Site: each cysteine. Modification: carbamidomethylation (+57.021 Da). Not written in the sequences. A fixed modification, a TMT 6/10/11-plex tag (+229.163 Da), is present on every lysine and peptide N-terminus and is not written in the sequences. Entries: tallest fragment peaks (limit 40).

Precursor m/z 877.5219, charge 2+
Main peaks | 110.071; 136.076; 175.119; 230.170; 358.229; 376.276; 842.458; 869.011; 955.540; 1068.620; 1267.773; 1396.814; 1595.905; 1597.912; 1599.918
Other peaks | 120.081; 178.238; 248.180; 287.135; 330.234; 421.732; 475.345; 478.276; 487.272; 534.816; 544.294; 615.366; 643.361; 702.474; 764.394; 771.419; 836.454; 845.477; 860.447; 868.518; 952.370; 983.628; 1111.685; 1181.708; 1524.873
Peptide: QEGVQALILVGLER - 0.99
Explained intensity: 54%
Source protein: Collagen type VI alpha 3 chain (COL6A3, A0ABI7X184)
Species: Felis catus
Stretches of unproven order: V10-E13
Assignments:
| m/z | ion |
|---|---|
| 175.119 | y1 |
| 983.628 | y9 |
| 1111.685 | y10 |
| 1267.773 | y12 |
| 1396.814 | y13 |
| 358.229 | b1 |
| 487.272 | b2 |
| 544.294 | b3 |
| 643.361 | b4 |
| 771.419 | b5 |
| 842.458 | b6 |
| 955.540 | b7 |
| 1068.620 | b8 |
| 1181.708 | b9 |
| 287.135 | y2-NH3 |
| 330.234 | a1 |
| 615.366 | a4 |
| 868.518 | prec-H2O++ |
| 869.011 | prec-NH3++ |
| 230.170 | whole tag |

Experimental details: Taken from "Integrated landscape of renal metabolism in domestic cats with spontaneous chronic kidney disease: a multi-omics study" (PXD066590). organism=Felis catus. Sample conditions: material: kidney medulla. Cleavage enzyme: trypsin. The instrument was Orbitrap Fusion Lumos.